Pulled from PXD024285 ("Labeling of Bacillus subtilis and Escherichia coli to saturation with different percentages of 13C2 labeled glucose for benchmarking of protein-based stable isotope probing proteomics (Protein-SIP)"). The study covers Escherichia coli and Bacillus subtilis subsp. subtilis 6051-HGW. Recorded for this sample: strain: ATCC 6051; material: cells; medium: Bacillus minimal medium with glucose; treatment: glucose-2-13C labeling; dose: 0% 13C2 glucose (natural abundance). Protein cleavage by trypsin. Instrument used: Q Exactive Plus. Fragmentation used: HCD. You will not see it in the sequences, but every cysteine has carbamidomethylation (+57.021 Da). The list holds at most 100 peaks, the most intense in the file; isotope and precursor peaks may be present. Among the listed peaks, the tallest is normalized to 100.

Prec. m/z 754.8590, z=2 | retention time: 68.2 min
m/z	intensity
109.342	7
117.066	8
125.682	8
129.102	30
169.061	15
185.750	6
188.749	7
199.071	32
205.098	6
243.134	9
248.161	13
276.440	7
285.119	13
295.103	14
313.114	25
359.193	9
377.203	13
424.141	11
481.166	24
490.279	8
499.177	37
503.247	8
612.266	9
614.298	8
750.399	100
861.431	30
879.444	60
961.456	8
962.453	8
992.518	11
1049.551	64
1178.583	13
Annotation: 248.161 -> y(2) +TK, 377.203 -> y(3) +E, 490.279 -> y(4) +L, 750.399 -> y(6) +PY, 879.444 -> y(7) +E, 992.518 -> y(8) +I, 1049.551 -> y(9) +G, 1178.583 -> y(10) +E, 129.102 -> y(1)-H2O, 359.193 -> y(3)-H2O, 861.431 -> y(7)-H2O, 169.061 -> b(2)-H2O, 313.114 -> b(4)-H2O, 499.177 -> b(6)-H2O, 612.266 -> b(7)-H2O, 243.134 -> int. IE, 503.247 -> int. IEPY
Best match: EGGSEGIEPYLETK (prob. 0.99)
Backbone bonds with an ion: 8 of 13 | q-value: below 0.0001